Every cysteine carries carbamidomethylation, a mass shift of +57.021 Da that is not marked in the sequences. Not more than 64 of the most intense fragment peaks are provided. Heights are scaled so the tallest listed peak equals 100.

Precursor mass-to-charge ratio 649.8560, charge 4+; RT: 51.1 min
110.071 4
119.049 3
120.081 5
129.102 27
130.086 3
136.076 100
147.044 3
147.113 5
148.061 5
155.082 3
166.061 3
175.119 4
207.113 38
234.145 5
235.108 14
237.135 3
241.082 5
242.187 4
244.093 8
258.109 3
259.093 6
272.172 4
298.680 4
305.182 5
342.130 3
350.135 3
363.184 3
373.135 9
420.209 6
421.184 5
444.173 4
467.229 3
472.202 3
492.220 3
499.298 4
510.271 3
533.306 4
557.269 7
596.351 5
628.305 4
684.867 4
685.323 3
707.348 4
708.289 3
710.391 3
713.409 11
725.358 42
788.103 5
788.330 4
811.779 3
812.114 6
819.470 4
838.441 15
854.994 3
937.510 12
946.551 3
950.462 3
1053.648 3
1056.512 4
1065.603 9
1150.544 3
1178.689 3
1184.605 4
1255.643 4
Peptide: YADQEVPRSPFKIKVLPAHDASK
Assignment confidence: 0.99
Mods: none; Formula: C118H186N32O34; Monoisotopic mass: 2595.3809 Da; Source protein: Filamin-C (FLNC, Q14315); Position in protein: 1519-1541; Species: Homo sapiens; Precursor neutral mass: 2595.395 Da
Peak labels: 147.113 is y1, 234.145 is y2, 305.182 is y3, 420.209 is y4, 557.269 is y5, 628.305 is y6, 725.358 is y7, 363.184 is y7++, 838.441 is y8, 937.510 is y9, 1065.603 is y10, 533.306 is y10++, 1178.689 is y11, 819.470 is y15++, 788.103 is y21+++, 811.779 is y22+++, 235.108 is b2, 350.135 is b3, 129.102 is y1-H2O, 130.086 is y1-NH3, 707.348 is y7-H2O, 207.113 is a2, 242.187 is int KI, 244.093 is int DQ, 258.109 is int QE, 373.135 is int DQE, 421.184 is int PAHD, 444.173 is int ADQE, 472.202 is int DQEV, 492.220 is int PAHDA, 713.409 is int PRSPFK, 110.071 is H immonium, 120.081 is F immonium, 136.076 is Y immonium, 812.114 is y22+++ isotope

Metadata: Species sampled: Homo sapiens. Conditions of this sample: clinical group: histologically normal; time: adult; material: gallbladder; extract: basic reversed-phase peptide fractionation; method: basic reversed-phase fractionation, LTQ Orbitrap Elite; fraction: 19. Digestion protease: trypsin. Method used for fragmentation: HCD.